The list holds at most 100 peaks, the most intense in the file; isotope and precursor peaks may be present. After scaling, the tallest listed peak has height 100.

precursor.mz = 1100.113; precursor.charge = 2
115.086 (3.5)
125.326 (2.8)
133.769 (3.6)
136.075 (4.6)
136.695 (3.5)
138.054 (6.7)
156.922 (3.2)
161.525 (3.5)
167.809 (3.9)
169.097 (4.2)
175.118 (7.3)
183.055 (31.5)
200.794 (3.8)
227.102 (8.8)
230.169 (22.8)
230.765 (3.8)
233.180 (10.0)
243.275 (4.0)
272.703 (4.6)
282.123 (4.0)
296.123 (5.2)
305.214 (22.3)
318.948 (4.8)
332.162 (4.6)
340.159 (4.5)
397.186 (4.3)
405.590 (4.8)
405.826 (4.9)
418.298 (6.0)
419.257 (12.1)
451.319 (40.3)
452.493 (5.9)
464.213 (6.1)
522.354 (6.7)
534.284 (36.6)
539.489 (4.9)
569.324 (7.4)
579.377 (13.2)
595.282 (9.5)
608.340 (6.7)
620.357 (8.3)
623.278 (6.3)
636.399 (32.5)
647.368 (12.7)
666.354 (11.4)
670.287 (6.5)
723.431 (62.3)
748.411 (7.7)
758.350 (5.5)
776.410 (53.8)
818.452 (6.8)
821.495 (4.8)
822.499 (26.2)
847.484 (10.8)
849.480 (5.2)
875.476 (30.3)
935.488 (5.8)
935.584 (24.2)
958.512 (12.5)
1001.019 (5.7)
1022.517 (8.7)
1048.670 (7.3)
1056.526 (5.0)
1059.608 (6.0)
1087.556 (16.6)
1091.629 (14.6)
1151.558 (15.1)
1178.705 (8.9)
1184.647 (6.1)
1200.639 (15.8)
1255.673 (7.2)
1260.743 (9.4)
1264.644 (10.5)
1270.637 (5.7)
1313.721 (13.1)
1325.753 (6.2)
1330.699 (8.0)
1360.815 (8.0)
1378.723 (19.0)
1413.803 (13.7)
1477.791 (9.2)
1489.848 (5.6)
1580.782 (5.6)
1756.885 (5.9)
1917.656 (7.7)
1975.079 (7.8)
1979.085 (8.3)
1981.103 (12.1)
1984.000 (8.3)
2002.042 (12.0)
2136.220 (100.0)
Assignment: [+304.2071]-NDLEVM[+15.9949]EILVSGGAK[+304.2071] (prob. 99%)
PTMs: a TMTpro tag on the N-terminus, oxidation on M6 and a TMTpro tag on K15
Theoretical neutral mass: 2198.2114 Da
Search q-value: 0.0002
Protein's organism: Mus musculus
Assignments:
| m/z | ion |
|---|---|
| 305.214 | tag ion |
| 419.257 | b1 |
| 451.319 | y1 |
| 522.354 | y2 |
| 534.284 | b2 |
| 579.377 | y3 |
| 636.399 | y4 |
| 647.368 | b3 |
| 723.431 | y5 |
| 748.411 | a4 |
| 776.410 | b4 |
| 822.499 | y6 |
| 847.484 | a5 |
| 875.476 | b5 |
| 935.584 | y7 |
| 958.512 | b6-CH4SO |
| 1022.517 | b6 |
| 1048.670 | y8 |
| 1087.556 | b7-CH4SO |
| 1151.558 | b7 |
| 1200.639 | b8-CH4SO |
| 1260.743 | y10-CH4SO |
| 1264.644 | b8 |
| 1313.721 | b9-CH4SO |

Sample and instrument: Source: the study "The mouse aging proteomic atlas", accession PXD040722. Sample source (organism): Mus musculus. Sample details: strain: C57BL/6J; genotype: wild type; mixed in run: ages 6, 15, 24 and 30 months. Cleaved with trypsin. Spectrometer: Orbitrap Fusion Lumos.